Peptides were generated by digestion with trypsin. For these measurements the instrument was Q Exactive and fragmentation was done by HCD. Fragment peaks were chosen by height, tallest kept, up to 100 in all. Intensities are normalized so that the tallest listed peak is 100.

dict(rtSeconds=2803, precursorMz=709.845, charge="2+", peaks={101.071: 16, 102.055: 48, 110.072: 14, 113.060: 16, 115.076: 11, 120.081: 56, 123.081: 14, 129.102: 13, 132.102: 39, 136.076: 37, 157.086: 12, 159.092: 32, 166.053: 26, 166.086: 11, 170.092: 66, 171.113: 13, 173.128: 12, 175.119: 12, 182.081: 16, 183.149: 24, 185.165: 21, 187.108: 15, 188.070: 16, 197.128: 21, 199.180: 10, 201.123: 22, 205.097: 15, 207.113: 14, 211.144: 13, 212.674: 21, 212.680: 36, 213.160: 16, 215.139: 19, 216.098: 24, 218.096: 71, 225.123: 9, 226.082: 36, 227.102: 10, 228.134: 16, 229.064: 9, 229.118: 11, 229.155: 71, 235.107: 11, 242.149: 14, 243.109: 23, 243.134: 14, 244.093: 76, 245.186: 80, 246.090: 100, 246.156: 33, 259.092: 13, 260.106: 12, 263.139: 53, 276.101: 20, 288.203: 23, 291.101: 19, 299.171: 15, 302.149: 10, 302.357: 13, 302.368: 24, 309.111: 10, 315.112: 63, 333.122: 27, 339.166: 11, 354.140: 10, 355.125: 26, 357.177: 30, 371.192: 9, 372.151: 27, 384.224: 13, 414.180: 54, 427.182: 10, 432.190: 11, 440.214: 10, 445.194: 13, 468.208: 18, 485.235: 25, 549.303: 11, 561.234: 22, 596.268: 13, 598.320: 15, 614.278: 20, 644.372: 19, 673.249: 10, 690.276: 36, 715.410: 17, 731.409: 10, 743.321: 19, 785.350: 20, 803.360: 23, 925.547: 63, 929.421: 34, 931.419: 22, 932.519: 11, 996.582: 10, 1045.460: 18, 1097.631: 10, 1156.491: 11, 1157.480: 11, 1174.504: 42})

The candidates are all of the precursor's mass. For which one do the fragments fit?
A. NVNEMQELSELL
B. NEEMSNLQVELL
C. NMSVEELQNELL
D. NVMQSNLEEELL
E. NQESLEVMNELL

C. Ion matches (b and y): 4 for A, 5 for B, 11 for C, 4 for D and 7 for E.

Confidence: firm
Assigned peaks: {"132.102": "y1", "245.186": "y2", "246.090": "b2", "333.122": "b3", "432.190": "b4", "561.234": "b5", "690.276": "b6", "803.360": "b7", "931.419": "b8", "1045.460": "b9", "1174.504": "b10", "598.320": "y5-H2O", "229.064": "b2-NH3", "315.112": "b3-H2O", "414.180": "b4-H2O", "673.249": "b6-NH3", "785.350": "b7-H2O", "1156.491": "b10-H2O", "1157.480": "b10-NH3", "218.096": "a2", "339.166": "internal NEL-H2O", "354.140": "internal QNE-H2O", "357.177": "internal NEL", "371.192": "internal ELQ", "372.151": "internal QNE", "445.194": "internal SVEE", "485.235": "internal ELQN", "101.071": "immonium Q", "102.055": "immonium E"}